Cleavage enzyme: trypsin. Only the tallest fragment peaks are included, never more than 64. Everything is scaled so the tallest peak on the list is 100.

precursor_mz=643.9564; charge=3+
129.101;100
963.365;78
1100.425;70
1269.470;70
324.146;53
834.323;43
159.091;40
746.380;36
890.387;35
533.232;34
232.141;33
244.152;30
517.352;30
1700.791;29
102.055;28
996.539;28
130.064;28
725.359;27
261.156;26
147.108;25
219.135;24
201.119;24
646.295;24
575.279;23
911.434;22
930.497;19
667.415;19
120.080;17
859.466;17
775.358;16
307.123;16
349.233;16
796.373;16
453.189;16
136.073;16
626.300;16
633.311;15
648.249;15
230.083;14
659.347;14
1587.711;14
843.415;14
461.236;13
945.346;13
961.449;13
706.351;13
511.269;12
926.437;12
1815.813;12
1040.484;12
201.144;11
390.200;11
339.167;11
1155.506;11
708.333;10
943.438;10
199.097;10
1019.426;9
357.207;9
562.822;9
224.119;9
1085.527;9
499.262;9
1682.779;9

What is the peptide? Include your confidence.
  NDIRPEWEDEANAEGGK (prob. 0.99)

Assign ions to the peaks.
W immonium (159.091), y9 (890.387), y15 (1700.791), E immonium (102.055), b6 (725.359), y3 (261.156), y6 (575.279), b7 (911.434), y8 (775.358), y14 (1587.711), y5 (461.236), y16 (1815.813), b8 (1040.484), y4 (390.200), b9 (1155.506), b6-NH3 (708.333), y10 (1019.426), b4 (499.262), y15-H2O (1682.779)

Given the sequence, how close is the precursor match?
Against the calculated m/z of 643.9573, the error is -1.4 ppm.

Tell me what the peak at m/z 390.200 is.
For m/z 390.200, the assignment is y4: the last 4 residues (EGGK), charge 1+.

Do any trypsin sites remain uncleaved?
Missed cleavages: none.

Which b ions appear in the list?
b4, b6, b7, b8 and b9.